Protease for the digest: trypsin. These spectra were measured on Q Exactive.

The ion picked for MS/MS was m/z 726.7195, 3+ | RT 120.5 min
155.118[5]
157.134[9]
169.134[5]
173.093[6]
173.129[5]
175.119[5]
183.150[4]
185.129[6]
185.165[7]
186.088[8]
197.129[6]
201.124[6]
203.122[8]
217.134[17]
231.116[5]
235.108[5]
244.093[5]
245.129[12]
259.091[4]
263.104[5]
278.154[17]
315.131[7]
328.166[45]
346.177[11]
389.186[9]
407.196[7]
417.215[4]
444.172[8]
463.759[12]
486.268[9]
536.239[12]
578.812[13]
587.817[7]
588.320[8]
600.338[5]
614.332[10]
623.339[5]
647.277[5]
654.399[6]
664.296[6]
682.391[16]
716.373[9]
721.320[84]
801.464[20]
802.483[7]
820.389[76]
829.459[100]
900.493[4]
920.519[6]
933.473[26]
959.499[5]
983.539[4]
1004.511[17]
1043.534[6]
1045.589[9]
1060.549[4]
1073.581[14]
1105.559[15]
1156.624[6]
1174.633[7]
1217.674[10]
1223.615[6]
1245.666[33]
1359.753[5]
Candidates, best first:
1. ETVRPVFPFTAIVGQEEMK 99%
PTMs: none | Monoisotopic mass: 2177.1191 Da | Cleavages seen: 13 of 18 | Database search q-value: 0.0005 | Neutral mass: 2177.137 Da | Stretches of unproven order: E1-R4, P5-V6, M18-K19
Peak annotations: 157.134 int(AI-CO), 169.134 int(PV-CO), 173.093 int(TA), 173.129 int(TV-CO), 185.129 int(AI), 186.088 int(GQ), 197.129 int(PV), 201.124 int(TV), 217.134 int(FP-CO), 245.129 int(FP), 259.091 int(EE), 278.154 y2, 315.131 int(GQE), 328.166 int(PFT-H2O), 346.177 int(PFT), 389.186 y3-H2O, 407.196 y3, 417.215 int(PFTA), 444.172 int(GQEE), 463.759 b8²⁺, 486.268 b4, 536.239 y4, 578.812 b10-H2O²⁺, 587.817 b10²⁺, 588.320 int(PVFPF), 614.332 b11-H2O²⁺, 623.339 b11²⁺, 647.277 y5-NH3, 654.399 a6, 664.296 y5, 682.391 b6, 721.320 y6, 801.464 a7, 820.389 y7, 829.459 b7, 933.473 y8, 1004.511 y9, 1045.589 a9, 1073.581 b9, 1105.559 y10, 1156.624 b10-H2O, 1174.633 b10, 1217.674 a11, 1245.666 b11